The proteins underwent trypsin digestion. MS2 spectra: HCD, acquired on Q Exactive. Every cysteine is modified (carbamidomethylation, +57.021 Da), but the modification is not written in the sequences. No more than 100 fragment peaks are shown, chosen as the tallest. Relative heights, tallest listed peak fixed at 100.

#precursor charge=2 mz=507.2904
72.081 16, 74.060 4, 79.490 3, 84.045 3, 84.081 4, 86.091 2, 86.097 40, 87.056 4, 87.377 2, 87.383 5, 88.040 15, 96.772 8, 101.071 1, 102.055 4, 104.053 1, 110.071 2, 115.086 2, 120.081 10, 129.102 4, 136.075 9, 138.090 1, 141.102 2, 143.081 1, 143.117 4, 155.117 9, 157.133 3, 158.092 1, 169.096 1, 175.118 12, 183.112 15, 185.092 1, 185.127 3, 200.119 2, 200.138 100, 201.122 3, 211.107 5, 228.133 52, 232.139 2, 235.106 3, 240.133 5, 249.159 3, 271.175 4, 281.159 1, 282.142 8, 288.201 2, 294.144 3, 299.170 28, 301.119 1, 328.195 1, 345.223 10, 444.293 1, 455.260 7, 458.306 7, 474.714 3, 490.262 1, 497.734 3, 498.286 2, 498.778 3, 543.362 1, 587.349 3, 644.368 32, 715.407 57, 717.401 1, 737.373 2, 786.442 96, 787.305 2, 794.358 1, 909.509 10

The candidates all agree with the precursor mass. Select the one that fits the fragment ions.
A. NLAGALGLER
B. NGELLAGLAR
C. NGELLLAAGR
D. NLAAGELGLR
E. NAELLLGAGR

Option D. b and y ions that find a matching peak: 6 for A, 2 for B, 3 for C, 10 for D and 2 for E.

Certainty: confident
Annotated peaks: 84.05 = immonium E-H2O; 86.10 = immonium L/I; 87.06 = a1; 102.06 = immonium E; 115.09 = int. AA-CO; 143.08 = int. AA; 157.13 = int. LA-CO; 158.09 = y1-NH3; 175.12 = y1; 185.13 = int. LA; 200.14 = a2; 211.11 = b2-NH3; 228.13 = b2; 271.18 = a3; 281.16 = b3-H2O; 282.14 = b3-NH3; 288.20 = y2; 299.17 = b3; 328.20 = y3-NH3; 345.22 = y3; 458.31 = y4; 498.29 = parent-H2O^2; 498.78 = parent-NH3^2; 587.35 = y5; 644.37 = y6; 715.41 = y7; 786.44 = y8